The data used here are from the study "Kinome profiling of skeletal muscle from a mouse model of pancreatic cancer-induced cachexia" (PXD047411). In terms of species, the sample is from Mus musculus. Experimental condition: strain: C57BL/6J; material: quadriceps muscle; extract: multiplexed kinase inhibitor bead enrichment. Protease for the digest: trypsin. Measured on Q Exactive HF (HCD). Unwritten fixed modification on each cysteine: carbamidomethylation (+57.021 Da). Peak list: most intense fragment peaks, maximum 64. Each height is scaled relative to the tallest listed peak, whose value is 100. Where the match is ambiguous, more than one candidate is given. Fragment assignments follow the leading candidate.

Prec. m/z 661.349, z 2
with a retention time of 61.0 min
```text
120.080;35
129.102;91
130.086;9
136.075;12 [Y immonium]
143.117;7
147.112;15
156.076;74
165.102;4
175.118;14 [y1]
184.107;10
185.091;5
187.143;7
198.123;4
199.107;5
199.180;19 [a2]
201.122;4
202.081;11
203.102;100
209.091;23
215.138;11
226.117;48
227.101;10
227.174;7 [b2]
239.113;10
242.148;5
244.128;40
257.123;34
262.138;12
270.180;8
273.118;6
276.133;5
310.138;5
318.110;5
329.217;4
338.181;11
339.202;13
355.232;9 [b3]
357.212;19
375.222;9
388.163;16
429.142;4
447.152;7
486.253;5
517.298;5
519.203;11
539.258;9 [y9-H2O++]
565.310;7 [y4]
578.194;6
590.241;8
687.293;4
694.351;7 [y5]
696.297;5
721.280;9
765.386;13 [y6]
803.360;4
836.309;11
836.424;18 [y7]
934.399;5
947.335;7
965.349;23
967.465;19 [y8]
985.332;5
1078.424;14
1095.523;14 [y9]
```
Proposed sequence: IIQMAAEYVQR (prob. 99%)
Mods: none
Molecular formula: C58H96N16O17S
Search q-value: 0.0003
From protein: Nidogen-1 (Nid1, P10493)
Protein positions: 130-140
Taxon: Mus musculus
Cleavage: one end was not made by the enzyme